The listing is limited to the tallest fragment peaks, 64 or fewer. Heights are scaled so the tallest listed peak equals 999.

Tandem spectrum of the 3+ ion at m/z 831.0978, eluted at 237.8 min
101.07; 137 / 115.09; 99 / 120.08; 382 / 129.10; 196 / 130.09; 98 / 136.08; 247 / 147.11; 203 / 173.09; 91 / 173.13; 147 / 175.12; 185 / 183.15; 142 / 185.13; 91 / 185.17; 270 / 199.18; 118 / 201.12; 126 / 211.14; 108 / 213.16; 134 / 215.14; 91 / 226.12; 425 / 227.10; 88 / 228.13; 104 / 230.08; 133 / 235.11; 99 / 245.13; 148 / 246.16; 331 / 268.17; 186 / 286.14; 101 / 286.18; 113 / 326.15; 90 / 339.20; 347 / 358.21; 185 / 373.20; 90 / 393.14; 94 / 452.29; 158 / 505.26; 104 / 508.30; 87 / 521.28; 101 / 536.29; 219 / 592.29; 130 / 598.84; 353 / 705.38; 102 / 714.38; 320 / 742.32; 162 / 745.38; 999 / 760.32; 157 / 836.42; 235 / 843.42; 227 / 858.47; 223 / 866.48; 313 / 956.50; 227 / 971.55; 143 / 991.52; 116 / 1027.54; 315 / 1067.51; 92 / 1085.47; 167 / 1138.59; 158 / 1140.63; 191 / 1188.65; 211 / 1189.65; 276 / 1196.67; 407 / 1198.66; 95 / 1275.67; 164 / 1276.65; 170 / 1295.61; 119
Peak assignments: 745.38 y7 | 1196.67 y11 | 598.84 y11²⁺ | 339.20 int. LPQ | 246.16 y2 | 866.48 y16²⁺ | 858.47 y8 | 536.29 int. PPMPL | 175.12 y1 | 1085.47 b10 | 742.32 b7-H2O | 452.29 int. LPQL | 760.32 b7 | 971.55 y9 | 101.07 immonium Q | 1295.61 b12 | 373.20 y7²⁺
Likeliest peptide: PNC[+57.0215]STLSPPMPLPQLLPSVTDAR
Confidence: high, 90%
Could also be: -
Modifications: carbamidomethylation on C3
Formula: C108H179N29O34S2
Theoretical neutral mass: 2490.2611 Da
Species: Homo sapiens
Measured neutral mass: 2490.272 Da

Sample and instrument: Source species: Homo sapiens. Sample details: material: cell line; strain: A2780. Protease: trypsin. Method used for fragmentation: HCD.